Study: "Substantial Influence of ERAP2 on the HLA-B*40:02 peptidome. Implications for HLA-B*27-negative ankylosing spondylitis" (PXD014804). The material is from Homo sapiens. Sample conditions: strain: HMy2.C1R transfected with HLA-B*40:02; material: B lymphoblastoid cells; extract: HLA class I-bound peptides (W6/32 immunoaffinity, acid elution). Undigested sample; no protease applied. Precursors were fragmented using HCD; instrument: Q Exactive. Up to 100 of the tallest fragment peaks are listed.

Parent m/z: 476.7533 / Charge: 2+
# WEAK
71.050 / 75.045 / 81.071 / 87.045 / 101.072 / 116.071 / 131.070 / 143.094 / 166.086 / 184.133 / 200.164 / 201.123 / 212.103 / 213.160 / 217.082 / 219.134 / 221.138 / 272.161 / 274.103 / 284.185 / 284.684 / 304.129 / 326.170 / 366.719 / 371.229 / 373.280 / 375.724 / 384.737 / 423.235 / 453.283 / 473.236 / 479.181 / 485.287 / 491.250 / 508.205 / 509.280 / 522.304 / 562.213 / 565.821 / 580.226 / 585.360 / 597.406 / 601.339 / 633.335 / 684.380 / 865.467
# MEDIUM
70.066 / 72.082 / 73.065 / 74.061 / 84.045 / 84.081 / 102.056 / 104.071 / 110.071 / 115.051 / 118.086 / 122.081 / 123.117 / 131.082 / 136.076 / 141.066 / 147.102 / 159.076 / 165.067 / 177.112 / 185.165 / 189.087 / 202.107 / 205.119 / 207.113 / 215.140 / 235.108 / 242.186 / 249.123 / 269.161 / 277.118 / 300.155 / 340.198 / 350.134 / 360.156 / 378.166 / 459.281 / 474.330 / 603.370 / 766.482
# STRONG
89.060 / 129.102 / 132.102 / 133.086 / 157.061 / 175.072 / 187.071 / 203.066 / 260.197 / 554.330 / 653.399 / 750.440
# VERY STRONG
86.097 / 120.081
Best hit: SDFETIKL 99%
Calculated monoisotopic mass: 951.4913 Da
Precursor mass error: +0.8 ppm
Matched intensity: 39%
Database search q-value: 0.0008
Fragment matches:
immonium T	74.06
immonium E-H2O	84.05
immonium K-NH3	84.08
immonium L/I	86.10
immonium E	102.06
immonium F	120.08
y1+	132.10
a2+	175.07
b2+	203.07
y2-H2O+	242.19
y2+	260.20
b3+	350.13
internal FET-H2O	360.16
y6-H2O++	366.72
y3+	373.28
y6++	375.72
internal FET	378.17
y4+	474.33
b4+	479.18
internal FETI	491.25
b5-H2O+	562.21
b5+	580.23
y5-H2O+	585.36
y5+	603.37
y6+	750.44
y7+	865.47
Probable co-eluting peptide: GEIVTIAHL, 2+, precursor 476.78. Ions: b2+ 187.07, y2+ 269.16, b3+ 300.16, y3+ 340.20, y4+ 453.28, y5+ 554.33, y6+ 653.40, y7+ 766.48